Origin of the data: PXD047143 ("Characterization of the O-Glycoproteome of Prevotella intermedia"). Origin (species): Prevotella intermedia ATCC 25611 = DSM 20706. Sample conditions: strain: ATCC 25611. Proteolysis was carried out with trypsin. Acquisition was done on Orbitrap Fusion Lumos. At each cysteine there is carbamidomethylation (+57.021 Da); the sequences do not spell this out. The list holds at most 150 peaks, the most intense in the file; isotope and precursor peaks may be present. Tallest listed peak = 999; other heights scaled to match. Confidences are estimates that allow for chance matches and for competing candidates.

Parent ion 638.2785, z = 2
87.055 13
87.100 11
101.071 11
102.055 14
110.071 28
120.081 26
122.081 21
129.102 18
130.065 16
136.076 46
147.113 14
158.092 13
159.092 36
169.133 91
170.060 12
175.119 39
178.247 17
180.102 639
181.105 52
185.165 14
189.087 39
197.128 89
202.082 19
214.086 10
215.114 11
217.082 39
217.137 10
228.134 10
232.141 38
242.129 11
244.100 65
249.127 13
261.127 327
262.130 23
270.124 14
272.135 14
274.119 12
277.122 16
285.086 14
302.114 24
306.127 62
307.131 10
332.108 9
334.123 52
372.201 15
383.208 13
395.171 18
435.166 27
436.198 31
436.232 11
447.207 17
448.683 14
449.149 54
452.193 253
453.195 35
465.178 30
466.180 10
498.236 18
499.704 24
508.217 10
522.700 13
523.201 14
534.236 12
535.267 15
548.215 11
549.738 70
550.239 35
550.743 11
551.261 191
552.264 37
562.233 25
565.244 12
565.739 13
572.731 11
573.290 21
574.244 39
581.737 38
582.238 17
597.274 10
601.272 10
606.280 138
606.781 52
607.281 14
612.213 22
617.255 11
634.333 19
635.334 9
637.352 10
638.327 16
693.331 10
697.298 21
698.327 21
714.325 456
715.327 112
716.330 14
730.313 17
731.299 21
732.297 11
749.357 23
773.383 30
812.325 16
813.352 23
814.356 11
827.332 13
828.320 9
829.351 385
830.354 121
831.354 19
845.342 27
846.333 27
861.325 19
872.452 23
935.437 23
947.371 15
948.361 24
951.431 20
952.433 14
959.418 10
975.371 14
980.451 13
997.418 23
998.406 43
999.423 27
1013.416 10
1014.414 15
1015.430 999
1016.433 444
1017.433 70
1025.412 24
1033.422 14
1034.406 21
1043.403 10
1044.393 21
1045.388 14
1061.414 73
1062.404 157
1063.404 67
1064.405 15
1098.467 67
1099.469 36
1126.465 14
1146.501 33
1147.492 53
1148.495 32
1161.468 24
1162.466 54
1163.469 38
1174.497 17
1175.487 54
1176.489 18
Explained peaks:
175.119 y1 +R
232.141 y2 +G
395.171 y3 +M[+31.9898]
452.193 y4 +G
551.261 y5 +V
714.325 y6 +Y
829.351 y7 +D
1015.430 y8 +W
508.217 y8^2
1162.466 y9 +M[+15.9949]
581.737 y9^2
261.127 b2 +IM[+15.9949]
447.207 b3 +W
562.233 b4 +D
158.092 y1-17
215.114 y2-17
435.166 y4-17
534.236 y5-17
697.298 y6-17
812.325 y7-17
997.418 y8-18
998.406 y8-17
499.704 y8-17^2
1098.467 y9-64
549.738 y9-64^2
572.731 y9-18^2
197.128 b2-64
383.208 b3-64
498.236 b4-64
606.280 parent-64^2
274.119 int. WD-28
302.114 int. WD
306.127 int. M[+15.9949]W-28
334.123 int. M[+15.9949]W
449.149 int. M[+15.9949]WD
465.178 int. WDY
612.213 int. M[+15.9949]WDY
136.076 imm(Y)
159.092 imm(W)
262.130 b2 M+1
307.131 int. M[+15.9949]W-28 M+1
453.195 y4 M+1
466.180 int. WDY M+1
550.239 y9-64^2 M+1
550.743 y9-64^2 M+2
552.264 y5 M+1
582.238 y9^2 M+1
606.781 parent-64^2 M+1
607.281 parent-64^2 M+2
715.327 y6 M+1
716.330 y6 M+2
830.354 y7 M+1
831.354 y7 M+2
1016.433 y8 M+1
1017.433 y8 M+2
1099.469 y9-64 M+1
1163.469 y9 M+1
Candidates:
  IM[+15.9949]WDYVGM[+31.9898]GR (probable, 90%)
Theoretical neutral mass: 1274.5424 Da
Intensity explained: 64%
Bond coverage: 9 of 9
Taxon: Prevotella intermedia